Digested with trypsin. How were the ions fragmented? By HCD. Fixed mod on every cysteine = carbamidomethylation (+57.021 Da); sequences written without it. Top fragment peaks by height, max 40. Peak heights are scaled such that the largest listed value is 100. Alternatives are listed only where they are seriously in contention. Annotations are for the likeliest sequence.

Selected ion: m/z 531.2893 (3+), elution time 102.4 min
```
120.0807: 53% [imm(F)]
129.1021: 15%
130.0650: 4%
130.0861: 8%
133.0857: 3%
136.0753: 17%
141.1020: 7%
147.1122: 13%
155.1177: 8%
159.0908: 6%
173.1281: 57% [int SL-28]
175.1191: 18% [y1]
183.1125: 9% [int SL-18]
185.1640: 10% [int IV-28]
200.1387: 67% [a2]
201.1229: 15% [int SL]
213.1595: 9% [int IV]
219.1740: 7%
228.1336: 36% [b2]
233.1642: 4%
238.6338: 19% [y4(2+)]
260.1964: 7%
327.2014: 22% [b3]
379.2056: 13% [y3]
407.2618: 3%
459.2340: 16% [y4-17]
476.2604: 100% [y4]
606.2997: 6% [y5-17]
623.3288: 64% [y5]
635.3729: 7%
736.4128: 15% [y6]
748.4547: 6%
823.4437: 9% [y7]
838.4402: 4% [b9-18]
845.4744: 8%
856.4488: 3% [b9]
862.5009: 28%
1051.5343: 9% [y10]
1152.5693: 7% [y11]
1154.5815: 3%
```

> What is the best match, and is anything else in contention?
NIVLTGGNSLFPGFR (confidence 0.99)

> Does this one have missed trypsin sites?
No site was missed.